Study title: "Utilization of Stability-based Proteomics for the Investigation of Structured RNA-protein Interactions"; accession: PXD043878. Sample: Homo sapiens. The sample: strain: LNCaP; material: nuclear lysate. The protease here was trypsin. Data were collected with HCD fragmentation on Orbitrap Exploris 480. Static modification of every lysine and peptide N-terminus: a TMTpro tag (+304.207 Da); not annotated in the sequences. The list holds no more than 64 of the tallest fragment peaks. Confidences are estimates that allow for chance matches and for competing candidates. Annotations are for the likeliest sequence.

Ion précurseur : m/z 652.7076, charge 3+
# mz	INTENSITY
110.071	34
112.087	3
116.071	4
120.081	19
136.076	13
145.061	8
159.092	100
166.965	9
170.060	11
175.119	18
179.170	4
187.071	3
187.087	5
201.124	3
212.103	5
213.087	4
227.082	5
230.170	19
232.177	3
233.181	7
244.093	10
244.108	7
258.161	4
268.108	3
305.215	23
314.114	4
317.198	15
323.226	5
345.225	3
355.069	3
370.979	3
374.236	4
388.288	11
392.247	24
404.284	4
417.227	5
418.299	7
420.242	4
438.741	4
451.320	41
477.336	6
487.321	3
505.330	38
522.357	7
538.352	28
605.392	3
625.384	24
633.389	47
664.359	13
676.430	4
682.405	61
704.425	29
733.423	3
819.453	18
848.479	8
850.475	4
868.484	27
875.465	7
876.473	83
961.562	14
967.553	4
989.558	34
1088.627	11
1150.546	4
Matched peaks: 451.320 -> y(1) +K | 538.352 -> y(2) +S | 625.384 -> y(3) +S | 682.405 -> y(4) +G | 868.484 -> y(5) +W | 967.553 -> y(6) +V | 392.247 -> b(1) +S | 505.330 -> b(2) +I | 633.389 -> b(3) +Q | 704.425 -> b(4) +A | 819.453 -> b(5) +D | 876.473 -> b(6) +G | 989.558 -> b(7) +L | 1088.627 -> b(8) +V | 850.475 -> y(5)-18 | 487.321 -> b(2)-18 | 477.336 -> a(2) | 605.392 -> a(3) | 676.430 -> a(4) | 848.479 -> a(6) | 961.562 -> a(7) | 145.061 -> int GS | 187.071 -> int AD | 244.093 -> int ADG | 244.108 -> int WG | 159.092 -> Imm-W | 305.215 -> tag ion
Call: SIQADGLVWGSSK
Reliability: 99%
Molecular formula: C75[13C]14H144N18[15N]4O26
Calculated mass: 1955.0973 Da
Precursor mass error: +1.9 ppm
Share of listed intensity explained: 70%
Bond coverage: 12 of 12
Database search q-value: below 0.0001